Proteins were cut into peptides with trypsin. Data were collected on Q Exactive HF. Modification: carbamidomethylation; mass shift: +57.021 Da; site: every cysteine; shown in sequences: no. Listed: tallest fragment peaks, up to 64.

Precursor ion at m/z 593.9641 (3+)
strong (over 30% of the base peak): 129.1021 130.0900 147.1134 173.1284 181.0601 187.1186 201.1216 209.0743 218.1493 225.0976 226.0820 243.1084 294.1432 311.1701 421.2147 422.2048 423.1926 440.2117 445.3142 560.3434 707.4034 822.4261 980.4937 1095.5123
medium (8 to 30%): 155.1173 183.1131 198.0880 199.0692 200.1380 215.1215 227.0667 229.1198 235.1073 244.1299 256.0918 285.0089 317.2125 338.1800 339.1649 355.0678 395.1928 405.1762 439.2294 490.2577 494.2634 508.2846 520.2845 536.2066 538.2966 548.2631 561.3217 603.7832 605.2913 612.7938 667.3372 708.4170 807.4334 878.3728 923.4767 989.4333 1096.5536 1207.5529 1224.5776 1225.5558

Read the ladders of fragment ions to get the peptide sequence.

A precursor at m/z 593.9641 with charge 3+ means a neutral mass of 1778.870 Da.

From the C-terminus, the y series, with water plus one proton (19.018) as its origin:
y1 147.1134: +128.0956 = K
y2 218.1493: +71.0359 = A
y3 317.2125: +99.0632 = V
y4 445.3142: +128.1017 = K
y5 560.3434: +115.0292 = D
y6 707.4034: +147.0600 = F
y7 822.4261: +115.0227 = D
y8 923.4767: +101.0506 = T
y9 980.4937: +57.0170 = G
y10 1095.5123: +115.0186 = D
Spacing between the final y ion and MH+: 684.37 = unidentified residues

Sequence with mass gaps: <gap 684.37>DGTDFDKVAK.

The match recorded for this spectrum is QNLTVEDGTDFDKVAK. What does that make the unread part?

QNLTVE weighs 684.344, for the gap of 684.37.
The peptide's calculated mass is 1778.869 Da.

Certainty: high, 99%
Assigned peaks: 129.1021: y1-18, 218.1493: y2, 225.0976: b2-18, 201.1216: y2-17, 822.4261: y7, 147.1134: y1, 560.3434: y5, 445.3142: y4, 980.4937: y9, 707.4034: y6, 1095.5123: y10, 243.1084: b2, 226.0820: b2-17, 440.2117: b4-17, 317.2125: y3, 439.2294: b4-18, 339.1649: b3-17, 538.2966: b5-18, 1224.5776: y11, 338.1800: b3-18, 603.7832: y11-18^2, 612.7938: y11^2, 200.1380: y2-18, 1207.5529: y11-17, 667.3372: b6-18, 923.4767: y8, 244.1299: int. DK, 548.2631: y10^2